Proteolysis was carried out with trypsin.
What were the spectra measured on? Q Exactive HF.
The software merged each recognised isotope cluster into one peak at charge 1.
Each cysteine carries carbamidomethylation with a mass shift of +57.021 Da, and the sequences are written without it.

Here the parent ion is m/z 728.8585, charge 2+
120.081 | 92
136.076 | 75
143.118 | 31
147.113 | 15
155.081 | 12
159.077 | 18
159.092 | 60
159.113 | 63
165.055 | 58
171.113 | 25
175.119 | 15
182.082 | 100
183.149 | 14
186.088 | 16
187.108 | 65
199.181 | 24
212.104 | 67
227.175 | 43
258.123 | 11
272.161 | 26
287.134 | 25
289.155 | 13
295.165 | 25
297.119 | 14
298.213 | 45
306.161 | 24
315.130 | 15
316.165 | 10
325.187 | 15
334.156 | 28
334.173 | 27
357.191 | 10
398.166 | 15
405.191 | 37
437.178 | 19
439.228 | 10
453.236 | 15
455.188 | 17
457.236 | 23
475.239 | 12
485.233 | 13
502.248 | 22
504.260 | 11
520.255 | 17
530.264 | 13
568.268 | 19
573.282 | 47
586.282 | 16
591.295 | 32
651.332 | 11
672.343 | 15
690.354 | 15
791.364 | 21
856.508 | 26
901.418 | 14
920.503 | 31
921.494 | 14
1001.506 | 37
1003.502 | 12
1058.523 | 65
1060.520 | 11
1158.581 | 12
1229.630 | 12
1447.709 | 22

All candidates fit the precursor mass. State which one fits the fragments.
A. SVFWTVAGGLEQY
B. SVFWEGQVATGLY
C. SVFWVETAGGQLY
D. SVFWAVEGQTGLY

Answer: D

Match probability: 99%
Interpreted peaks: 182.082 [y1]; 295.165 [y2]; 453.236 [y4]; 187.108 [b2]; 334.173 [b3]; 520.255 [b4]; 591.295 [b5]; 690.354 [b6]; 316.165 [b3-18]; 502.248 [b4-18]; 573.282 [b5-18]; 672.343 [b6-18]; 159.113 [a2]; 272.161 [internal-TGL]; 287.134 [internal-GQT]; 297.119 [internal-EGQ-18]; 315.130 [internal-EGQ]; 357.191 [internal-WAV]; 405.191 [internal-FWA]; 504.260 [internal-VFWA]; 120.081 [imm. F]; 136.076 [imm. Y]; 159.092 [imm. W]